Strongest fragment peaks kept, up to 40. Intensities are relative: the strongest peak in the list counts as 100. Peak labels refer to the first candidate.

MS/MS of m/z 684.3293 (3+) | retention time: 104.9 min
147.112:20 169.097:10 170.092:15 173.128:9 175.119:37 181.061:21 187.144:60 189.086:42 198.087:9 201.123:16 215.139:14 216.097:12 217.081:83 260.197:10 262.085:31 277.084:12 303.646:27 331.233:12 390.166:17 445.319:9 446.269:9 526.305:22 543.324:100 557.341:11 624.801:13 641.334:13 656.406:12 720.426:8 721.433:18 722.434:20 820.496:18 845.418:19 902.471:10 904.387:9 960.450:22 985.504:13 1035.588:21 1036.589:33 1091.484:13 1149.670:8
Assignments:
y1 175.119
y4 446.269
y5 543.324
y6 656.406
y8 902.471
b2 262.085
y9-CH4SO 985.504
y16-NH3++ 960.450
b2-CH4SO 198.087
Match: NM(+15.99)VDYHLIM(+15.99)DMIPAISR
Estimated confidence: 85%
Modified residues: oxidation on M2 and oxidation on M9
Molecular formula: C88H143N23O27S3
From protein: RNA cytidine acetyltransferase (NAT10, Q9H0A0)
Location: 831-847
Species: Homo sapiens
Order not fixed by the main ion series: N1-M2, V3-M9, D10-M11, A14-S16

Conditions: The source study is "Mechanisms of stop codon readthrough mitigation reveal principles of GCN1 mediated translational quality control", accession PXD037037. Organisms in this study: Caenorhabditis elegans and Homo sapiens. Enzyme used for proteolysis: trypsin. The measurements used Q Exactive HF as the mass spectrometer and HCD for fragmentation.